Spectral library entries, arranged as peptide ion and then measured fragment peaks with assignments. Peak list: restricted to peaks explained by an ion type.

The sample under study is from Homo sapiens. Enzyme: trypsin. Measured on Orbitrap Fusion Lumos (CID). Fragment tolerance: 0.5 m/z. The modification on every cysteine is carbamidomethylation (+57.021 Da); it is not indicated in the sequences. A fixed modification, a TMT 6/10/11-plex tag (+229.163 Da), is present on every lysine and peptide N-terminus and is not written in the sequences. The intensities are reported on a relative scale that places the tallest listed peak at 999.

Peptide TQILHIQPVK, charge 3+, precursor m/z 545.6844
376.3 240 y1
377.3 48 y1 iso1
407.3 22 y5 2+
411.8 766 b5 2+
468.4 366 b6 2+
475.6 110 y6 2+
532.4 837 y7 2+ or b7 2+
539.9 152 p-H2O 3+
572.4 999 y3 or b3
630.5 48 b9 2+
682.4 54 y4-H2O
683.4 155 y4-NH3
684.5 27 y4-NH3 iso1
685.4 245 b4
686.5 29 b4 iso1
700.4 223 y4
701.5 28 y4 iso1
813.5 71 y5
822.5 186 b5
823.4 31 b5 iso1
935.6 59 b6
Confidence: very high, 99%

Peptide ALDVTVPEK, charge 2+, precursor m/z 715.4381
273.3 30 a1
301.3 91 b1
376.4 174 y1
386.4 28 a2
414.4 87 b2
505.4 20 y2
529.5 725 b3
600.5 32 a4
602.5 999 y3
628.4 184 b4
629.2 12 b4 iso1
683.5 16 y4-H2O
701.5 132 y4
706.5 64 p-H2O 2+
729.5 233 b5
784.6 48 y5-H2O
800.6 46 a6
802.6 221 y5
803.5 11 y5 iso1
810.6 225 b6-H2O
828.6 408 b6
829.6 11 b6 iso1
883.6 12 y6-H2O
901.7 491 y6
1016.7 127 y7
1054.7 81 b8
1129.7 89 y8
Confidence: very high, 99%

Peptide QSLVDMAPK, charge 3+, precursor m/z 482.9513
237.3 251 y2 2+
272.9 63 y3 2+
376.3 76 y1
386.8 111 b5 2+ or y5-H2O 2+
443.3 26 b6-H2O 2+
452.3 267 b6 2+
473.4 999 y2
474.3 123 y2 iso1
540.4 27 b3-H2O
544.4 44 y3
558.4 53 b3
657.5 49 b4
772.4 368 b5
903.5 58 b6
904.5 11 b6 iso1
974.5 114 b7
975.6 17 b7 iso1
Confidence: very high, 99%

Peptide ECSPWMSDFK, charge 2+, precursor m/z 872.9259
331.2 38 a1
359.2 88 b1
376.2 76 y1
491.3 43 a2
519.3 104 b2
523.4 808 y2
524.4 14 y2 iso1
578.4 122 a3
588.3 17 b3-H2O
606.3 207 b3
638.4 50 y3
725.5 155 y4
856.5 119 y5
861.4 50 a5
864.0 111 p-H2O 2+
889.5 98 b5
992.5 35 a6
1020.5 138 b6
1042.6 42 y6
1089.5 11 b7-H2O
1107.5 59 b7
1139.6 431 y7
1140.6 24 y7 iso1
1204.6 22 b8-H2O
1208.7 12 y8-H2O
1222.6 999 b8
1223.6 73 b8 iso1
1226.6 135 y8
1369.6 106 b9
1370.6 16 b9 iso1
1386.7 165 y9
1387.6 48 y9 iso1
Confidence: very high, 99%